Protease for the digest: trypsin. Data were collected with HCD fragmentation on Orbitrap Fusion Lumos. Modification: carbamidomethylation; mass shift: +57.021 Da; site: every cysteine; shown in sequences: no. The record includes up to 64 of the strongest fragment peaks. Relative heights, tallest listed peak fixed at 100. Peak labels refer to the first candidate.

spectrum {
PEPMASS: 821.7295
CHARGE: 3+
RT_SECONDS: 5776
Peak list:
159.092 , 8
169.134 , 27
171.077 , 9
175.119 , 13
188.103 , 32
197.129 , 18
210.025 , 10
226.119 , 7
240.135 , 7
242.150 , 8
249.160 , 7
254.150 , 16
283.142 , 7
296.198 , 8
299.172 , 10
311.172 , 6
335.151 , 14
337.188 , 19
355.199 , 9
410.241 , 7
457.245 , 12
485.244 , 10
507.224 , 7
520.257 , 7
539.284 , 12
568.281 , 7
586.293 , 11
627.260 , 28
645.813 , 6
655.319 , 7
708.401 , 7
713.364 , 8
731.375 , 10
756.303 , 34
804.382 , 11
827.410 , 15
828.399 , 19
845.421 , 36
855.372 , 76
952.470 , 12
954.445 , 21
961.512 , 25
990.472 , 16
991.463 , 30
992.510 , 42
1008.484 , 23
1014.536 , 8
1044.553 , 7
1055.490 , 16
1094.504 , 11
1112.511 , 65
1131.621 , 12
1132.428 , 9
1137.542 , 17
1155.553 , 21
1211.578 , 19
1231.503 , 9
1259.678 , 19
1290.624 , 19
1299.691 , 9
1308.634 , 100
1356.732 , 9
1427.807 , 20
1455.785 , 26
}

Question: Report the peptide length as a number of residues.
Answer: 20 amino acid residues.

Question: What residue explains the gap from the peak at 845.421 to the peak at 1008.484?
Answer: They sit 163.063 apart, and that matches tyrosine (Y) (residue mass 163.063).

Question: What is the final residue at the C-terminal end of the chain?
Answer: It is arginine (R).

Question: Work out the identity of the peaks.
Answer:
- int PV-CO, 169.134
- y1, 175.119
- int PV, 197.129
- b2, 226.119
- int PVG, 254.150
- y2, 335.151
- int PVGT, 355.199
- int ITQN, 457.245
- b4-NH3, 485.244
- int TQNY, 507.224
- b5-NH3, 586.293
- y4, 627.260
- y11-H2O++, 645.813
- b6-H2O, 713.364
- b6, 731.375
- y5, 756.303
- b7-H2O, 827.410
- b7-NH3, 828.399
- b7, 845.421
- y6, 855.372
- y7, 954.445
- b8-H2O, 990.472
- b8-NH3, 991.463
- b8, 1008.484
- y8, 1055.490
- y9-H2O, 1094.504
- y9, 1112.511
- b9-H2O, 1137.542
- b9, 1155.553
- y10, 1211.578
- y11-H2O, 1290.624
- y11, 1308.634

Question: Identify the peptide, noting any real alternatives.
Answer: QPYITQNYFPVGTVVEYECR
Estimated confidence: very strong
Competing matches: none

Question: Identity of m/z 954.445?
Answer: At m/z 954.445: y7, corresponding to the last 7 residues (VVEYECR), charge 1+.

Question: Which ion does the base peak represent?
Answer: m/z 1308.634 represents y11, namely the last 11 residues (PVGTVVEYECR), charge 1+.

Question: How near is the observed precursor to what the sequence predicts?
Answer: theoretical_mz=821.7265; error=+3.7 ppm.

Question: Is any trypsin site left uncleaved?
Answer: Zero.